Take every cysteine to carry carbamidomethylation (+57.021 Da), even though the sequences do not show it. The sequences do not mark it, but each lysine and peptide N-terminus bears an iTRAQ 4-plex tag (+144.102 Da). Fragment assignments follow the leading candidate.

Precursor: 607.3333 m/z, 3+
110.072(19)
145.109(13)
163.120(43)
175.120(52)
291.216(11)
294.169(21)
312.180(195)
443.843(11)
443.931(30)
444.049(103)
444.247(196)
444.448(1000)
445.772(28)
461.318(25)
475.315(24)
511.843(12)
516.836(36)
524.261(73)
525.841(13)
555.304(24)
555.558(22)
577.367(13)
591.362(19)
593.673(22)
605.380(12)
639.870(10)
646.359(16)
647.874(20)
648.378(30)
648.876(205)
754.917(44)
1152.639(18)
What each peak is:
ion	m/z
H immonium	110.07
cleaved tag	145.11
y1	175.12
y2-H2O	294.17
y2	312.18
b4 2+	475.32
b5-H2O 2+	516.84
y4	524.26
b5 2+	525.84
b6 2+	591.36
b7-H2O 2+	639.87
b7 2+	648.88
b9 2+	754.92
Sequence: KKPYTMDPDHR [very high]
PTMs: only the fixed ones | Molecular formula: C72[13C]9H130N21[15N]3O21S | Monoisotopic mass: 1818.9776 Da | Share of listed intensity explained: 31% | Bond coverage: 6 of 10 | Protein match: AP-3 complex subunit beta-1 (AP3B1, O00203) | Neutral mass: 1818.978 Da | Order taken from the database: K1-Y4, P8-D9

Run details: Taxon: Homo sapiens. The sample: strain: HCT116; material: cells; health: colorectal cancer; itraq mix: metastatic clone (116, 117) vs non-metastatic parent clone (114, 115). The proteins had been digested by trypsin. MS/MS acquired on LTQ Orbitrap Velos.